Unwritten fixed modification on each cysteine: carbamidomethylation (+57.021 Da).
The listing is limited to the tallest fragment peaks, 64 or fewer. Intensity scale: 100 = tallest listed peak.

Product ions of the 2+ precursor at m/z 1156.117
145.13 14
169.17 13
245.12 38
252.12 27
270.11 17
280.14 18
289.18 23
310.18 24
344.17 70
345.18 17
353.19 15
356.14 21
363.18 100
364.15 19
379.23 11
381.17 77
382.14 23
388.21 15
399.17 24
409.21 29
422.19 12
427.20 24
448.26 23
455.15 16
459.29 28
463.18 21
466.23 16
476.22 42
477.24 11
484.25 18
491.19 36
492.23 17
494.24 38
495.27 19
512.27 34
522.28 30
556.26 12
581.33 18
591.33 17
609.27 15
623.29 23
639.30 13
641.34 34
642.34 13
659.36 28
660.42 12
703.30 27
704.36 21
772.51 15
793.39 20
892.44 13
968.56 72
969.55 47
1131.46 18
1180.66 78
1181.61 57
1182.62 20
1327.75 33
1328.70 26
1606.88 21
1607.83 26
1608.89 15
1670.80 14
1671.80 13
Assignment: EPATLEPM(+15.99)VFPDPVISIAVAAK
Certainty: firm, 99%
PTMs: oxidation on M8; Calculated monoisotopic mass: 2310.2181 Da; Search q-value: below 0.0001; Protein: Elongation factor G 2 (fusA2, Q10W80); Residues: 392-413; Taxon: Trichodesmium erythraeum
Assigned peaks: 289.18 [y3], 388.21 [y4], 459.29 [y5], 659.36 [y7], 772.51 [y8], 968.56 [y10], 1180.66 [y12], 591.33 [y12++], 1327.75 [y13], 1670.80 [y16], 399.17 [b4], 512.27 [b5], 641.34 [b6], 1131.46 [b10], 280.14 [b3-H2O], 381.17 [b4-H2O], 494.24 [b5-H2O], 623.29 [b6-H2O], 270.11 [a3], 484.25 [a5], 382.14 [b4-H2O iso1], 660.42 [y7 iso1], 969.55 [y10 iso1], 1181.61 [y12 iso1], 1328.70 [y13 iso1], 1671.80 [y16 iso1]

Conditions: Source species: Trichodesmium erythraeum IMS101. Sample details: strain: IMS101. Proteins were proteolysed with trypsin. What were the spectra measured on? Orbitrap Fusion. Expect fragment mass errors of up to 0.5 m/z.